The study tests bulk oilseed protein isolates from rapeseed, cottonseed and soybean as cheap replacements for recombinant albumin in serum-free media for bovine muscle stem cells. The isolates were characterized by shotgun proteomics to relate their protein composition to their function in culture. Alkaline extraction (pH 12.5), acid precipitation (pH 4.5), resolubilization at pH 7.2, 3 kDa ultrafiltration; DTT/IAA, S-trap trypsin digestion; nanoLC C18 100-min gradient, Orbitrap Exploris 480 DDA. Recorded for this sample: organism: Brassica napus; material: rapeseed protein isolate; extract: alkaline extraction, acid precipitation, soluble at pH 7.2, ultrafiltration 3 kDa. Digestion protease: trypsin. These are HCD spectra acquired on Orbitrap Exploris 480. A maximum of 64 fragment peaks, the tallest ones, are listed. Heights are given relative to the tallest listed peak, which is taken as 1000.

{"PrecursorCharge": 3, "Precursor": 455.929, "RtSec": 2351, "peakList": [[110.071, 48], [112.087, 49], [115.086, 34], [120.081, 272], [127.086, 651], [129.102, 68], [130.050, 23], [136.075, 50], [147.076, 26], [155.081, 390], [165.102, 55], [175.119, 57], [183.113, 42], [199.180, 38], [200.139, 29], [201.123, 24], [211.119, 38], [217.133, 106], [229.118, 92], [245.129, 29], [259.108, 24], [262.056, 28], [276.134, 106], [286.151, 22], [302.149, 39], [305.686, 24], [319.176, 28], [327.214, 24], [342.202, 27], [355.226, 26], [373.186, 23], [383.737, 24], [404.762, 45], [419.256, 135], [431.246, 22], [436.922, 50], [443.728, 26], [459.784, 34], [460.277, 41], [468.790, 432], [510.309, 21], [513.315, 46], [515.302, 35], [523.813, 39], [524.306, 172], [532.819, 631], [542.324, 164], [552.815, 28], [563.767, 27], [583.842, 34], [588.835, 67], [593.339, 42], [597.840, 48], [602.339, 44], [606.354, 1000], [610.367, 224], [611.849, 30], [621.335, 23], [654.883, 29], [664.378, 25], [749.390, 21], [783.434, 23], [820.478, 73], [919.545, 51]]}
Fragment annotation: 112.09 Imm-R-NH3; 120.08 Imm-F; 127.09 a2; 130.05 y1-NH3; 147.08 y1; 155.08 b2; 217.13 int(PF-CO); 245.13 int(PF); 276.13 int(FQ); 286.15 y2-NH3; 302.15 b3; 305.69 y5(2+); 327.21 int(VAR); 373.19 int(PFQ); 383.74 y6(2+); 419.26 y7(2+); 436.92 y11(3+); 460.28 y8-NH3(2+); 468.79 y8(2+); 513.32 y4; 524.31 y9-NH3(2+); 532.82 y9(2+); 593.34 y5-NH3; 597.84 y10-NH3(2+); 606.35 y10(2+); 610.37 y5; 654.88 y11(2+); 820.48 y7-NH3; 919.55 y8-NH3
Putative peptide: GPFQVARPPIRQ
Conf.: 0.50
Close rivals: GPFQVARPPLRQ 0.50
The I/L forms fit the peaks equally well.